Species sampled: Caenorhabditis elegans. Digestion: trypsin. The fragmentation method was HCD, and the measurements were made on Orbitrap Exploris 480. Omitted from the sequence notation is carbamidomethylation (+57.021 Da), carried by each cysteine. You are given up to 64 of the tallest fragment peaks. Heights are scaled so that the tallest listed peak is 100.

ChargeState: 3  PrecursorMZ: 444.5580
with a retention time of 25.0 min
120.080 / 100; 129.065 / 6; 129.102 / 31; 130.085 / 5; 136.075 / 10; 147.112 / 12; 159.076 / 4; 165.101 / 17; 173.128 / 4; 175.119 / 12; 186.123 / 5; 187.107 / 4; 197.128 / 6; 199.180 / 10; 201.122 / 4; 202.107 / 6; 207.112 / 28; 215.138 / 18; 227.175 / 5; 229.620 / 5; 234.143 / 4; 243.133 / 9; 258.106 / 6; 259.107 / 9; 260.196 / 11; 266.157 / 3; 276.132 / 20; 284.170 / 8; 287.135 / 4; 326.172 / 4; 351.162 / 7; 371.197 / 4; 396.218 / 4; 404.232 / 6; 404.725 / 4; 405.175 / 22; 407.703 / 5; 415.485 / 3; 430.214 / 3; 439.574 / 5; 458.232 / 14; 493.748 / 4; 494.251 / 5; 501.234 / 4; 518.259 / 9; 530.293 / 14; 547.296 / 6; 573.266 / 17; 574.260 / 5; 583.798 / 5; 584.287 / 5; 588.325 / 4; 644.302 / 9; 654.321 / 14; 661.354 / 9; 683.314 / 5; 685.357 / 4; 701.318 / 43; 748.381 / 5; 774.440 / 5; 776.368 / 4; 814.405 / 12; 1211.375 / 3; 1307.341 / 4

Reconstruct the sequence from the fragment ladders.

The precursor's neutral mass is 1330.652 Da, given m/z 444.5580 and charge 3+.

y series, read from the C-terminus, starting from water plus a proton (19.018):
y1 147.112: +128.094 = K
y2 284.170: +137.058 = H
y3 371.197: +87.027 = S
y4 458.232: +87.035 = S
y5 573.266: +115.034 = D
y6 644.302: +71.036 = A
y7 701.318: +57.016 = G
y8 814.405: +113.087 = L/I
Last y ion to MH+: 517.25 = an unassigned stretch

b ions in order from the N-terminus, measured from a proton (1.007):
b2 276.132: +275.125 = possibly F + Q, or K + M(+15.99)
b3 405.175: +129.043 = E
b4 518.259: +113.084 = L/I

That gives <275.125>ELLGADSSHK; these steps do not settle the rest. I and L are not distinguished.

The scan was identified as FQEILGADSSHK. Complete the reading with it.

275.125 = FQ (calculated 275.127)
The peptide's calculated mass is 1330.652 Da.

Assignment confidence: 99%
Matched peaks: 120.080 -> imm(F); 129.065 -> internal-GA; 129.102 -> y1-H2O; 130.085 -> y1-NH3; 147.112 -> y1; 199.180 -> internal-IL-CO; 215.138 -> internal-EI-CO; 227.175 -> internal-IL; 229.620 -> y4++; 243.133 -> internal-EI; 258.106 -> internal-QE; 259.107 -> b2-NH3; 276.132 -> b2; 284.170 -> y2; 287.135 -> y5++; 351.162 -> y7++; 371.197 -> y3; 405.175 -> b3; 407.703 -> y8++; 458.232 -> y4; 501.234 -> b4-NH3; 518.259 -> b4; 573.266 -> y5; 583.798 -> y11-H2O++; 644.302 -> y6; 683.314 -> y7-H2O; 701.318 -> y7; 814.405 -> y8